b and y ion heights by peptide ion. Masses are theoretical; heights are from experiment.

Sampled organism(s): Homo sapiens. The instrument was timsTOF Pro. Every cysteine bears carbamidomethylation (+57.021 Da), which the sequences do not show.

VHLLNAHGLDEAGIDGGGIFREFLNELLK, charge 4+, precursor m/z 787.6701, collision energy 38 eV
421.735,100.0[b8++] 975.028,96.9[y18++]
854.457,89.8[y15++] 635.831,89.1[b12++]
365.229,88.3[y6++] 237.135,83.6[b2+]
260.197,71.1[y2+] 835.418,71.1[b17++]
1039.549,68.8[y19++] 1343.185,68.8[y25++]
785.442,64.8[b7+] 350.219,57.8[b3+]
600.312,56.2[b11++] 796.943,53.1[y14++]
373.281,51.6[y3+] 535.791,47.7[b10++]
1182.116,47.7[y22++] 939.510,43.8[y17++]
648.383,38.3[b6+] 1097.063,34.4[y20++]
1327.675,30.5[b13+] 1210.111,28.1[b23++]
768.433,21.1[y13++] 1070.574,20.3[b10+]
577.346,19.5[b5+] 806.908,18.8[b16++]

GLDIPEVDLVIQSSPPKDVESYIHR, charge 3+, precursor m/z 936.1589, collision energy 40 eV
286.140,100.0[b3+] 1204.626,52.9[y21++]
1146.590,45.9[y9+] 399.224,44.2[b4+]
1318.682,43.6[y23++] 724.388,43.0[b7+]
952.499,37.2[b9+] 927.989,36.6[y16++]
675.357,32.6[y5+] 1018.495,29.1[y8+]
588.325,5.2[y4+]

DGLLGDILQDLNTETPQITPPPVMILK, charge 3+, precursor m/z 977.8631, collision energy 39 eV
832.968,100.0[y15++] 667.399,92.7[y12++]
1238.672,83.3[y22++] 1108.680,82.3[y10+]
797.495,69.8[y7+] 684.356,63.5[b7+]
797.440,54.2[b8+] 925.499,54.2[b9+]
1040.526,52.1[b10+] 571.272,51.0[b6+]
894.548,50.0[y8+] 946.532,50.0[y17++]
1333.791,47.9[y12+] 1598.791,44.8[b15+]
995.596,43.7[y9+] 1124.616,24.0[y20++]
1153.610,11.5[b11+]

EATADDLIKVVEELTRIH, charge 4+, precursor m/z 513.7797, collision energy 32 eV
526.310,100.0[y4+] 612.359,88.3[y10++]
425.262,62.5[y3+] 768.436,55.5[y6+]
1223.711,46.9[y10+] 639.394,35.2[y5+]
897.479,31.2[y7+] 996.547,20.3[y8+]
1095.616,7.8[y9+]

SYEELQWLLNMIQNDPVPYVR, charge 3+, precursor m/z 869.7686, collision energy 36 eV
936.410,100.0[b7+] 779.906,96.7[y13++]
534.303,80.0[y4+] 750.330,77.8[b6+]
730.425,65.6[y6+] 1200.637,53.3[y10+]
959.495,10.0[y8+]

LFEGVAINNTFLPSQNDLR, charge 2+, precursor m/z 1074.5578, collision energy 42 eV
447.224,100.0[b4+] 546.292,80.4[b5+]
730.413,76.5[b7+] 732.363,75.5[y6+]
617.329,72.6[b6+] 1319.699,52.9[b12+]
1190.616,51.0[y10+] 829.416,50.0[y7+]
844.456,45.1[b8+] 1418.702,42.2[y12+]
1602.823,40.2[y14+] 1089.569,39.2[y9+]
958.499,36.3[b9+] 942.500,8.8[y8+]

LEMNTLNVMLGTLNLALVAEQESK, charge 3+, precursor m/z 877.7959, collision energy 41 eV
691.326,100.0[y6+] 903.478,94.9[y8+]
858.964,77.1[y16++] 708.391,75.4[y13++]
234.145,71.2[y2+] 1087.599,69.5[y10+]
702.349,68.7[b6+] 620.289,67.8[y5+]
589.265,65.2[b5+] 243.134,52.5[b2+]
816.392,52.5[b7+] 790.394,45.8[y7+]
1159.585,33.1[b10+] 974.515,32.2[y9+]
491.246,31.3[y4+] 1201.642,30.5[y11+]
915.460,18.6[b8+]